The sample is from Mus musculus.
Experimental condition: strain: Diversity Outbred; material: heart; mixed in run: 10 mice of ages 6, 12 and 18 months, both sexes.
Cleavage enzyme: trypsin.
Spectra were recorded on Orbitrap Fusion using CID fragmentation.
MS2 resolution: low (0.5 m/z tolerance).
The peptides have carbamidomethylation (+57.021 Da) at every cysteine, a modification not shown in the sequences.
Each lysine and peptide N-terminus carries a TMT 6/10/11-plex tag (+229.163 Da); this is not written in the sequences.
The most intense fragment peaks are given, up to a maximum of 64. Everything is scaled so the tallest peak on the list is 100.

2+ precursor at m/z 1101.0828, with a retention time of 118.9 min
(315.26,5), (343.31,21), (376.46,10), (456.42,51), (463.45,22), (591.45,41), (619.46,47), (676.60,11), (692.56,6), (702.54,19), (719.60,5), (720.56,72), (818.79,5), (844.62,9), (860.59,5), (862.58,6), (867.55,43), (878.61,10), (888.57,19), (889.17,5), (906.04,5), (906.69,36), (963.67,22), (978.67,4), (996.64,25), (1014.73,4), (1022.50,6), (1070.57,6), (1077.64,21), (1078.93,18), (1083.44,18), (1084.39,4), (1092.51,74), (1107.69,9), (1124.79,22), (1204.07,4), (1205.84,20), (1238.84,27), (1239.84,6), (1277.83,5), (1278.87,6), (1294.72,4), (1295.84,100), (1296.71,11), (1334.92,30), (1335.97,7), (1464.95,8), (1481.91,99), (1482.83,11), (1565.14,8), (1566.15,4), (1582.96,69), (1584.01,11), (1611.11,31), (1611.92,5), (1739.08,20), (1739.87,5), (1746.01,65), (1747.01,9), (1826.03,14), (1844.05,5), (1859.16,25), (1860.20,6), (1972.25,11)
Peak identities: 1295.84 (y9), 1481.91 (y10), 1092.51 (prec-H2O 2+), 720.56 (y4 or b4), 1582.96 (y11), 1746.01 (y12), 456.42 (b2), 619.46 (b3), 867.55 (y5), 591.45 (y3), 906.69 (b5), 1611.11 (b11), 1334.92 (b9), 1238.84 (y8), 996.64 (y6), 1859.16 (y13), 963.67 (b6), 1124.79 (y7), 463.45 (y2), 1077.64 (b7), 343.31 (b1), 1205.84 (b8), 1739.08 (b12), 888.57 (b5-H2O), 702.54 (b4-H2O or y4-H2O), 1826.03 (b13), 1296.71 (y9 isotope), 1482.83 (y10 isotope), 1584.01 (y11 isotope), 878.61 (a5), 376.46 (y1), 1747.01 (y12 isotope), 1107.69 (y7-NH3), 1464.95 (b10-NH3 or y10-NH3), 1335.97 (b9 isotope), 692.56 (a4), 1860.20 (y13 isotope), 1278.87 (y9-NH3), 1239.84 (y8 isotope), 315.26 (a1), 1611.92 (b11 isotope), 1277.83 (y9-H2O), 978.67 (y6-H2O)
Peptide matches: {"LIYTWGNQEFEQSK": "99%"}
Molecular formula: C96[13C]8H155N21[15N]2O29
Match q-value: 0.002
Protein match: Cytochrome b-c1 complex subunit 8 (Uqcrq, Q9CQ69)
Location: 58-71
Protein's organism: Mus musculus
Neutral mass: 2200.151 Da
Termini: one end was not made by the enzyme
Order not fixed by the main ion series: F10-E11